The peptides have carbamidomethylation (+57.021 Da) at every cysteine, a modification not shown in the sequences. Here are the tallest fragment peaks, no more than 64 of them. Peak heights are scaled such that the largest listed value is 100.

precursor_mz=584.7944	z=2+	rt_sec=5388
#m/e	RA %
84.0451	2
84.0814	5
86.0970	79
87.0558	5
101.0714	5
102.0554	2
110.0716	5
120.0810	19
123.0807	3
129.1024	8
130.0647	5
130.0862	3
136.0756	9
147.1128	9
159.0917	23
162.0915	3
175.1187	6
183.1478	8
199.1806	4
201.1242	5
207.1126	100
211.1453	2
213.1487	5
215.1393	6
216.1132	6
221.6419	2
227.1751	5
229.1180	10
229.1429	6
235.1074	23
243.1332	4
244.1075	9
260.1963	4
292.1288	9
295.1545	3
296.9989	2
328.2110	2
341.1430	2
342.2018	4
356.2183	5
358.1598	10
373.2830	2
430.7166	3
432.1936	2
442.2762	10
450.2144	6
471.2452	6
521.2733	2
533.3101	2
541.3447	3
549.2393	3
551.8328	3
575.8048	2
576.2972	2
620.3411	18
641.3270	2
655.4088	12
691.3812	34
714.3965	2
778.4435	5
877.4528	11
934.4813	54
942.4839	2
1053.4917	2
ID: SFGWASCLLK [0.99]
Modified residues: only the fixed ones
Chemical formula: C54H81N13O14S
Monoisotopic mass: 1167.5747 Da
Precursor mass error: -0.4 ppm
Explained intensity: 71%
Observed mass: 1167.574 Da
Residues whose order the peaks leave open: S1-F2
Annotation: imm K-NH3 (84.08), imm L/I (86.10), imm F (120.08), y1-H2O+ (129.10), y1-NH3+ (130.09), y1+ (147.11), imm W (159.09), int(LL-CO) (199.18), a2+ (207.11), int(GW-CO) (216.11), int(LL) (227.18), b2+ (235.11), int(GW) (244.11), y2+ (260.20), b3+ (292.13), y3+ (373.28), y7-NH3++ (430.72), int(ASCL) (432.19), y4+ (533.31), b5+ (549.24), y5+ (620.34), y6+ (691.38), y7+ (877.45), y8+ (934.48)

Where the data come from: Derived from Homo sapiens. The sample: strain: U2OS; treatment: untreated; time: 0 h; extract: His10-SUMO-2 conjugate purification (denaturing). Digestion protease: trypsin. The experiment used HCD for fragmentation.